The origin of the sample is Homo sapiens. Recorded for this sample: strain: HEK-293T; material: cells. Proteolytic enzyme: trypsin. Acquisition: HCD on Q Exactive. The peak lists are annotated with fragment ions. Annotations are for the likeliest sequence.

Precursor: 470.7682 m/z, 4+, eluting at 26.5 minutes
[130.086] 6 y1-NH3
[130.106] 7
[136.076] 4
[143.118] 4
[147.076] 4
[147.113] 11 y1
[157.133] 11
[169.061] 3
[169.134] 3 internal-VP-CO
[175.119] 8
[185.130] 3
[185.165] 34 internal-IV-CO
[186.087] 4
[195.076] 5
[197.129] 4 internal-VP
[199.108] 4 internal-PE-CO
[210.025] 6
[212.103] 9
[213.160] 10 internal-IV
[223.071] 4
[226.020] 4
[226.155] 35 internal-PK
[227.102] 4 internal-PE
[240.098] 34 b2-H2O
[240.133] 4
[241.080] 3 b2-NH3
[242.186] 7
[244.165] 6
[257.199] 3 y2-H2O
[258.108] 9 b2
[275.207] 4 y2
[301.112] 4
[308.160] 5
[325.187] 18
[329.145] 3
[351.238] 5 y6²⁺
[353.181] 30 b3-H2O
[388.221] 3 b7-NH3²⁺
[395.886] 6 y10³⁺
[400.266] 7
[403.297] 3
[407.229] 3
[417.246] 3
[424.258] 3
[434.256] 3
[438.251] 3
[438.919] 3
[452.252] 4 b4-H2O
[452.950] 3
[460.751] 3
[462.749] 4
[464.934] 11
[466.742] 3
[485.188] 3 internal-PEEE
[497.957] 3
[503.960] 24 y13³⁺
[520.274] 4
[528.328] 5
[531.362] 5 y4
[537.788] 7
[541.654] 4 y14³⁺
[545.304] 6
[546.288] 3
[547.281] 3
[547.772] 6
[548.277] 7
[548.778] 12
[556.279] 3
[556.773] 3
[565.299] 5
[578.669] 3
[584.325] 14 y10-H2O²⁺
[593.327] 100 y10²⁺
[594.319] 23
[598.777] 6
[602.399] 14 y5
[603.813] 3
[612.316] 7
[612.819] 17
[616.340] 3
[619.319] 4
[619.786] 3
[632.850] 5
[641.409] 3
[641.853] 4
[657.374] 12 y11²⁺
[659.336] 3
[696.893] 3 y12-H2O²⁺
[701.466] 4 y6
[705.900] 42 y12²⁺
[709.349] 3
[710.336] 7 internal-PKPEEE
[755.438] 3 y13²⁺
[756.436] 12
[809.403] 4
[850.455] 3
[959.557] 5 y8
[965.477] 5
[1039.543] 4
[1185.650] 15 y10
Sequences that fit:
  EQIVPKPEEEVAQKKK - 99%
Modified residues: none
Monoisotopic mass: 1879.0415 Da
Precursor error: +1.2 ppm
Bond coverage: 11 of 15
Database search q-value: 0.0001
Protein match: Large ribosomal subunit protein uL22 (RPL17, P18621)
Measured neutral mass: 1879.044 Da
Residues the ladder does not order: E1-Q2, P7-E8, Q13-K14